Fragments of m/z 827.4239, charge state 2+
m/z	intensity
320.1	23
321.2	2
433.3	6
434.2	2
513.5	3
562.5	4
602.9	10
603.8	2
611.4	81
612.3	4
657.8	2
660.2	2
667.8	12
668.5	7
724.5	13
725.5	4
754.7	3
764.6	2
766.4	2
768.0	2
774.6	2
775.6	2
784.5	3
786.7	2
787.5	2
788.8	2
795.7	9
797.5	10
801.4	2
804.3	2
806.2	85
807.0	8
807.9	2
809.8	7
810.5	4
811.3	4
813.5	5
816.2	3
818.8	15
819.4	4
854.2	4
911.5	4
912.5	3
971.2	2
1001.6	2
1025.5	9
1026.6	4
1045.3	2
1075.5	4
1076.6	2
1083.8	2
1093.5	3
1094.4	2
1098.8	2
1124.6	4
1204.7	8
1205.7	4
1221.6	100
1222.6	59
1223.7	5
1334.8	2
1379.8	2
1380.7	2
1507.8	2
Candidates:
- [Carbamyl]-YLIPVNGEYRMQK [fair]
Measured neutral mass: 1652.833 Da
Fragment matches: y(10) 1221.6 | y(10) 2+ or b(5)-H2O 611.4 | y(10) isotope 1222.6 | b(2) 320.1 | y(12) 2+ 724.5 | y(11) 2+ 667.8 | y(8) 1025.5 | y(10)-NH3 1204.7 | b(3) 433.3 | y(10)-NH3 isotope 1205.7 | y(4) 562.5 | y(8) isotope 1026.6 | y(9) 1124.6 | b(9)-NH3 1075.5 | y(8) 2+ 513.5 | b(11) 1379.8 | b(12) 1507.8 | b(9)-NH3 isotope 1076.6 | b(11) isotope 1380.7 | b(3) isotope 434.2

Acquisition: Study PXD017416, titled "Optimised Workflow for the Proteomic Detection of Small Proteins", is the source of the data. Organism: Bacillus subtilis subsp. subtilis str. 168. Conditions of this sample: strain: 168 trp+; material: cells; extract: Lys-C digest; method: LTQ Orbitrap Elite, CID. Fragmented by CID. Fragment masses are of low resolution, good to about 0.5 m/z.